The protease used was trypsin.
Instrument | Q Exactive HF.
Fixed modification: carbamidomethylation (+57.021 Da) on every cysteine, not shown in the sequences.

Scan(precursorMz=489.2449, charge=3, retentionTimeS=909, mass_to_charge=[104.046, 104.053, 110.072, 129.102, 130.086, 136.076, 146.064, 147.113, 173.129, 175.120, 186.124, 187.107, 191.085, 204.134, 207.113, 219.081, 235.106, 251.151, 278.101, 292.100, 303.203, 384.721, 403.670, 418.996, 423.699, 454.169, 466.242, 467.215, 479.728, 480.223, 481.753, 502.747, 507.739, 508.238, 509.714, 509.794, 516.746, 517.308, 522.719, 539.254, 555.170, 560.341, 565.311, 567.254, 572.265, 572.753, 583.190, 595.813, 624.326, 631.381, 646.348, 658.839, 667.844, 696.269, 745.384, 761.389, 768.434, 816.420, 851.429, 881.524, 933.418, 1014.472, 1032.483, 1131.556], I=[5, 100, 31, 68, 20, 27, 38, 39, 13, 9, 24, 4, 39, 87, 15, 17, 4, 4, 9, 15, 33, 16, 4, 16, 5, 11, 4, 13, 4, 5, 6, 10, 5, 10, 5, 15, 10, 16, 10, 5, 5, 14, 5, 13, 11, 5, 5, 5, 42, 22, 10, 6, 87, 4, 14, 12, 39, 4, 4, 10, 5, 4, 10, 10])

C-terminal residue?
Lysine (K).

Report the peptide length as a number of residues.
Peptide length = 15 residues.

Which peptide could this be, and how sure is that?
1) MSGGDHIHAGTVVGK 0.99

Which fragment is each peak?
104.05 → immonium M
110.07 → immonium H
129.10 → y1-H2O
130.09 → y1-NH3
147.11 → y1
186.12 → y2-H2O
187.11 → y2-NH3
191.09 → a2
204.13 → y2
219.08 → b2
251.15 → internal-HI
303.20 → y3
384.72 → y8 2+
509.79 → y10 2+
560.34 → y6
595.81 → y12 2+
624.33 → y13 2+
631.38 → y7
658.84 → y14-H2O 2+
667.84 → y14 2+
768.43 → y8
881.52 → y9

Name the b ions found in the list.
b2.